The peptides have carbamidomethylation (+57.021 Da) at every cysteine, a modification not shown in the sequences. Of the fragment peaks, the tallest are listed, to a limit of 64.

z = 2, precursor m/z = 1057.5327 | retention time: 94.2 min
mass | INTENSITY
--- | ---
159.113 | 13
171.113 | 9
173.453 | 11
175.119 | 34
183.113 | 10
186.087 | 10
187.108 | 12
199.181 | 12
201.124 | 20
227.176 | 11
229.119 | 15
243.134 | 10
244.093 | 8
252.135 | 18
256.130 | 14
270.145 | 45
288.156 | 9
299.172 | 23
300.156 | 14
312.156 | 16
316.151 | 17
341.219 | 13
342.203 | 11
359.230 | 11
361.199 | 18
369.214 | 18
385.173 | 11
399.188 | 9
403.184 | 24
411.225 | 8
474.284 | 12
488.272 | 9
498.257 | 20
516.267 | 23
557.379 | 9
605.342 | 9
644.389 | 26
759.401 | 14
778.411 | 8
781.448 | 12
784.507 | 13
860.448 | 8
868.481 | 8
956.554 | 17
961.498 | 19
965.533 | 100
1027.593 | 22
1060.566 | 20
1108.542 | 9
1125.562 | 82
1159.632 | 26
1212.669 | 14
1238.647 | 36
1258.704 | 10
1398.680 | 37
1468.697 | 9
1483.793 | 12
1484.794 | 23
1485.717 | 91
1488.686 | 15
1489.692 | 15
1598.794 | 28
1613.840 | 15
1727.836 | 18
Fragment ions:
int. SV-CO: 159.11
int. GL: 171.11
y1: 175.12
b2-H2O: 183.11
int. SV: 187.11
int. LI-CO: 199.18
b2: 201.12
int. LI: 227.18
int. VE: 229.12
int. EI: 243.13
b3-H2O: 270.15
b3: 288.16
int. SVE: 316.15
int. VEI: 342.20
y2: 361.20
b4-H2O: 369.21
int. SSVE: 403.18
y3: 474.28
a5: 488.27
b5-H2O: 498.26
b5: 516.27
int. PSHGLI: 605.34
y5: 644.39
y6: 781.45
y7: 868.48
y8: 965.53
y9-NH3: 1108.54
y9: 1125.56
y10: 1238.65
y11: 1398.68
y12-NH3: 1468.70
y12: 1485.72
y13: 1598.79
y14: 1727.84
Rank 1: LSSVEISCICPSHGLIWR
Conf.: confident, 99%
Competing matches: none
Modifications: only the fixed ones | Calculated monoisotopic mass: 2113.0449 Da | Precursor error: +2.8 ppm | Cleavages seen: 15 of 17 | Protein match: Metallo-beta-lactamase domain protein (fprA, D5RFV7) | Protein positions: 215-232 | Observed mass: 2113.051 Da

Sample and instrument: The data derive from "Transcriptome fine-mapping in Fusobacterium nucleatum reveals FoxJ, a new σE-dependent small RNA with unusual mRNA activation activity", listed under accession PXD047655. The origin of the sample is Fusobacterium nucleatum subsp. nucleatum ATCC 23726. Experimental condition: strain: ATCC 23726; material: cells; genome: NZ_CP028109.1. Digestion enzyme: trypsin. Mass spectrometer: Orbitrap Fusion. Fragmentation method: HCD.